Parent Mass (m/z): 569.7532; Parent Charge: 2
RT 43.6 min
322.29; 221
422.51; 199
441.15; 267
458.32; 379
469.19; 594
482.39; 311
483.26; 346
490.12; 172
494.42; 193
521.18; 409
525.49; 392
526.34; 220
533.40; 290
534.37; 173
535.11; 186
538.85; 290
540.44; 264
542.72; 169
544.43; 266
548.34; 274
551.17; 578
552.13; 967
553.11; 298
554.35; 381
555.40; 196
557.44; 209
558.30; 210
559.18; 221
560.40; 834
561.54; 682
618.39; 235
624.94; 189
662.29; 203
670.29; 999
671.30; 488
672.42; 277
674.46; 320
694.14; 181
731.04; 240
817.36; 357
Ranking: {"SSM[Oxidation]FPDPWR": "secure, 99%"}
Mods: oxidation on M3
Calculated monoisotopic mass: 1137.4913 Da
Share of listed intensity explained: 32%
Cleavages seen: 3 of 8
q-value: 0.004
Observed mass: 1137.492 Da
Residues the ladder does not order: S1-M3, P5-D6, P7-R9
Interpreted peaks:
ion	m/z
y3	458.32
y5	670.29
y6	817.36
b3	322.29
b4	469.19
b5-H2O	548.34
y3-NH3 or a4	441.15
precursor-H2O++	560.40
y5 M+1	671.30

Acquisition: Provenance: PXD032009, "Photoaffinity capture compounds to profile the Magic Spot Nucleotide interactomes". Species in the dataset: Escherichia coli and Salmonella enterica subsp. enterica serovar Typhimurium. The enzyme used for digestion was trypsin. The fragment scans are low resolution (about ±0.5 m/z).